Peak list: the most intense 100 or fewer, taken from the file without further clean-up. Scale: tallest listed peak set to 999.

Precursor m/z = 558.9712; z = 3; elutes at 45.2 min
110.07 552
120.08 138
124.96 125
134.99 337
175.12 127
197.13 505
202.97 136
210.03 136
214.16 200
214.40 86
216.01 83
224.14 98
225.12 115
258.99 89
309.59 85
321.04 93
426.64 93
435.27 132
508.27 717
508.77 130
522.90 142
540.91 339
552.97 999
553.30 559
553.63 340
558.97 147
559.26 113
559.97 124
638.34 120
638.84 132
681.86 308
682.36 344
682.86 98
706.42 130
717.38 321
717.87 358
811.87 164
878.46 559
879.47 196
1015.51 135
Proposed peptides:
1. QLASFLHGN[+0.9840]ASLLFR (99%)
Chemical formula: C77H119N21O21; Precursor error: +1.7 ppm; Intensity explained: 67%; Protein: Breast cancer anti-estrogen resistance protein 1 (BCAR1, P56945); Protein's organism: Homo sapiens; Order taken from the database: Q1-L2, F5-L6, G8-N9, A10-L12, L13-F14
Fragment matches: 110.07 imm H | 120.08 imm F | 175.12 y1 | 214.16 a2 | 224.14 b2-H2O | 225.12 b2-NH3 | 435.27 y3 | 508.27 y9++ | 508.77 y9++ iso1 | 552.97 prec-H2O+++ | 553.30 prec-H2O+++ iso1 | 553.63 prec-H2O+++ iso2 | 558.97 prec+++ | 638.34 y11++ | 638.84 y11++ iso1 | 681.86 y12++ | 682.36 y12++ iso1 | 682.86 y12++ iso2 | 706.42 y6 | 717.38 y13++ | 878.46 y8 | 879.47 y8 iso1

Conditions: This one is from Homo sapiens. The sample: strain: HUVEC; material: endothelial cell lysate immunoprecipitate; genotype: wild-type p130Cas overexpression; treatment: untreated; time: 0 min; extract: p130Cas IP; method: nanoLC-MS/MS Q Exactive, label-free DDA. Proteins were cut into peptides with trypsin. Fragmentation type: HCD.